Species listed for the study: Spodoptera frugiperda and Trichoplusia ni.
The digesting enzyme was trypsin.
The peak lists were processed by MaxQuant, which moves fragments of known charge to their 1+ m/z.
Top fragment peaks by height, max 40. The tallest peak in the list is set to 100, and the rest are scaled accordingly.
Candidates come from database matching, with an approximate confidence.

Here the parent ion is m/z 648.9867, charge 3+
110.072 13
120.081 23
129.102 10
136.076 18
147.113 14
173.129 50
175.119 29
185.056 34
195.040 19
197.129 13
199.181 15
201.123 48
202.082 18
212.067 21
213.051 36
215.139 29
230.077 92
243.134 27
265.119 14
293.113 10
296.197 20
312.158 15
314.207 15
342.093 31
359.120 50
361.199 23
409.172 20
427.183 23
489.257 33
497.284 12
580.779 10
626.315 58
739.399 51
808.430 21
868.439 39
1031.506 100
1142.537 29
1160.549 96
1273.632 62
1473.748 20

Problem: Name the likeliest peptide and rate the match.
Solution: DNEISLIEYELHQWR
Estimated confidence: high

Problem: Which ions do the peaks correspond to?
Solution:
175.119 → y1 +R
361.199 → y2 +W
489.257 → y3 +Q
626.315 → y4 +H
739.399 → y5 +L
868.439 → y6 +E
1031.506 → y7 +Y
1160.549 → y8 +E
580.779 → y8²⁺
1273.632 → y9 +I
1473.748 → y11 +SL
230.077 → b2 +DN
359.120 → b3 +E
1142.537 → y8-H2O
212.067 → b2-H2O
213.051 → b2-NH3
342.093 → b3-NH3
202.082 → a2
173.129 → internal-IS-CO
201.123 → internal-IS
215.139 → internal-EI-CO
243.134 → internal-EI
265.119 → internal-EY-CO
293.113 → internal-EY
296.197 → internal-ISL-H2O
314.207 → internal-ISL
110.072 → imm H
136.076 → imm Y

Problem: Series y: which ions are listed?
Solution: y1, y2, y3, y4, y5, y6, y7, y8, y9 and y11.

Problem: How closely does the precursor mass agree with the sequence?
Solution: Calculated m/z: 648.9865; error: +0.3 ppm.

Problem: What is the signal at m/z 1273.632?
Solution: The signal at m/z 1273.632 is annotated y9: the last 9 residues (IEYELHQWR), charge 1+.

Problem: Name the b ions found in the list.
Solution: b2 and b3.